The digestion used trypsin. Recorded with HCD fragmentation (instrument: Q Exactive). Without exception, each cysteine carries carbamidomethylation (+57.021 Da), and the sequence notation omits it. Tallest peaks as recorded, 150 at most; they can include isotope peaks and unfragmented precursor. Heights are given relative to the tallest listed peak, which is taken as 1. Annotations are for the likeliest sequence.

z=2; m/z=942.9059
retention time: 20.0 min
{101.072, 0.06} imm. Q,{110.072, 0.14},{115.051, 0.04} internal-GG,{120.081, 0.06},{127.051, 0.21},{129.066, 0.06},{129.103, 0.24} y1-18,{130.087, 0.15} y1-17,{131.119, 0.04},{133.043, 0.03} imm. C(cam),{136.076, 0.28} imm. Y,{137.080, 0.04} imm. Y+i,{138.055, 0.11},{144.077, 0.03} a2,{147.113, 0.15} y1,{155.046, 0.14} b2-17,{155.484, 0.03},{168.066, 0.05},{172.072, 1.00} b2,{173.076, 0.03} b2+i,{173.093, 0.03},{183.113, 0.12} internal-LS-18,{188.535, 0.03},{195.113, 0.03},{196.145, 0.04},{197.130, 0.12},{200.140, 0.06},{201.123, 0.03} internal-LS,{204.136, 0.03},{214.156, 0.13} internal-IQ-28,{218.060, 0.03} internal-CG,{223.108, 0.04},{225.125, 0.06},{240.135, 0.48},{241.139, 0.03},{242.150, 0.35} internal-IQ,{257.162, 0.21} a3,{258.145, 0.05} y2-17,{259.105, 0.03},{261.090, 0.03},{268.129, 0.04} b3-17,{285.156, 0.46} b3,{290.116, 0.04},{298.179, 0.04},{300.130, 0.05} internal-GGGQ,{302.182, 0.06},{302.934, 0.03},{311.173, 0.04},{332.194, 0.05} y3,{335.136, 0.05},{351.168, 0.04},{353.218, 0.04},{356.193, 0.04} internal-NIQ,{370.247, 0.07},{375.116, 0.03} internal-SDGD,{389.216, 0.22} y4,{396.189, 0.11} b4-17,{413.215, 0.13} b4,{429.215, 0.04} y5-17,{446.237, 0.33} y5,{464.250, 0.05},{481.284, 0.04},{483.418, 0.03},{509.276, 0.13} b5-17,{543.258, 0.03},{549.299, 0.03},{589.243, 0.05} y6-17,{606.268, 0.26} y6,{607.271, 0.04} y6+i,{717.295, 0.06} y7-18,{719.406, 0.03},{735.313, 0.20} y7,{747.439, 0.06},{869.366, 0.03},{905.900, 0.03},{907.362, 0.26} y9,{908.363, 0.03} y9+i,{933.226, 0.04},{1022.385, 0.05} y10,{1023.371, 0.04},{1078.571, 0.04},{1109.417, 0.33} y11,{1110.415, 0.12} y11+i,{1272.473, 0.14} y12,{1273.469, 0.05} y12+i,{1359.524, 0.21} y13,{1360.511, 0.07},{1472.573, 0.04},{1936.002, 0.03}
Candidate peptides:
1. GNIQLSYSDGDECGGGQK 0.99
Elemental formula: C75H117N23O32S
Precursor mass error: +0.9 ppm
Bond coverage: 14 of 17
Observed mass: 1883.797 Da